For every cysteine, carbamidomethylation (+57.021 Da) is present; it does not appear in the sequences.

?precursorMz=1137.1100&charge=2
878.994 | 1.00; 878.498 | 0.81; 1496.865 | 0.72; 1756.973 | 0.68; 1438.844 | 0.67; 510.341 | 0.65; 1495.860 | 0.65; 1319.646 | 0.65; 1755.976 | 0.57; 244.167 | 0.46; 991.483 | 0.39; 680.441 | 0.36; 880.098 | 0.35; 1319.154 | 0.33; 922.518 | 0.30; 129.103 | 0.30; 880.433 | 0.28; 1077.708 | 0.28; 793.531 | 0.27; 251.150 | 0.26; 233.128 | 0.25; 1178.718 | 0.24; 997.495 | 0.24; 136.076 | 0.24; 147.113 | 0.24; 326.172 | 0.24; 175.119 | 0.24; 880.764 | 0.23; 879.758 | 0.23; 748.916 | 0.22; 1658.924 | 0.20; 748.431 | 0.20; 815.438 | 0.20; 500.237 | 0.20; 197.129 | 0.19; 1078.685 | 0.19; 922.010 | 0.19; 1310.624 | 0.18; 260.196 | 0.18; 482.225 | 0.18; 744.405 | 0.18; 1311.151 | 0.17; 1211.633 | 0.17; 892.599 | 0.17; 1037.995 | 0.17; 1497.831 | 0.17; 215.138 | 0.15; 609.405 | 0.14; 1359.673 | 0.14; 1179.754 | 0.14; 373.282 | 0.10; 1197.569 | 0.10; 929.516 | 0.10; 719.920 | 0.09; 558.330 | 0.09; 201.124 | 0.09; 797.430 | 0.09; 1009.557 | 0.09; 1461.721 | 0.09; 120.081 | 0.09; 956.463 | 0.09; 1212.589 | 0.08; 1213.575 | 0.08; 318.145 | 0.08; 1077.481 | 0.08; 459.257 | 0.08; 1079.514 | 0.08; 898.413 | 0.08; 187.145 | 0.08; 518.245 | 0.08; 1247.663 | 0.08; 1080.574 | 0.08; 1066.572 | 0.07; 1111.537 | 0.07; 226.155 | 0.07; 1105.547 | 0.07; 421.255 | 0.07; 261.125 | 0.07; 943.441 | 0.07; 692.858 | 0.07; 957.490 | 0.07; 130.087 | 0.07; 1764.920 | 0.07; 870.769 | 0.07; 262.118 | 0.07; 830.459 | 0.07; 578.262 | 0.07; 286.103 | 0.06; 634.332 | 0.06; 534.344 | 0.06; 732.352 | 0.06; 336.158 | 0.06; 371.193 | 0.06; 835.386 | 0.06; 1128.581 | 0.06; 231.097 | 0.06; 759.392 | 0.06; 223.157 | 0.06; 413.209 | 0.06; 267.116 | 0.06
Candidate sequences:
1) LTESSPYGPYTGQVLAVHILK (confidence 99%)
Mods: none; Formula: C105H165N25O31; Calculated monoisotopic mass: 2272.2103 Da; Intensity explained: 53%; Source protein: Nuclear exosome regulator NRDE2 (NRDE2, Q9H7Z3); Position in protein: 853-873; Taxon: Homo sapiens; Measured neutral mass: 2272.205 Da
Assigned peaks: 878.994 = y16(2+) iso1; 878.498 = y16(2+); 1496.865 = y14 iso1; 1756.973 = y16 iso1; 1438.844 = y13; 510.341 = y4; 1495.860 = y14; 1755.976 = y16; 680.441 = y6; 922.518 = y17(2+) iso1; 129.103 = y1-H2O; 793.531 = y7; 1178.718 = y11; 136.076 = immonium Y; 147.113 = y1; 326.172 = b3-H2O; 1658.924 = y15; 748.431 = y14(2+); 500.237 = b5-H2O; 197.129 = b2-H2O; 922.010 = y17(2+); 260.196 = y2; 892.599 = y8; 215.138 = b2; 609.405 = y5; 373.282 = y3; 719.920 = y13(2+); 318.145 = int. PYG; 1077.481 = b10-H2O; 187.145 = a2; 518.245 = b5; 1080.574 = y20(2+); 421.255 = int. LAVH; 130.087 = y1-NH3; 578.262 = int. PYGPY; 835.386 = b8; 413.209 = b4-H2O

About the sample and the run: Origin (species): Homo sapiens. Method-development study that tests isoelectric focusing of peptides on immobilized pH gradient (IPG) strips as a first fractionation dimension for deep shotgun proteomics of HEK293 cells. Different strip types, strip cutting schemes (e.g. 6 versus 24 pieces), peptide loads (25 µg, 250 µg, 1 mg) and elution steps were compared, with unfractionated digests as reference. The protease used was trypsin. The peptide ions were fragmented by HCD.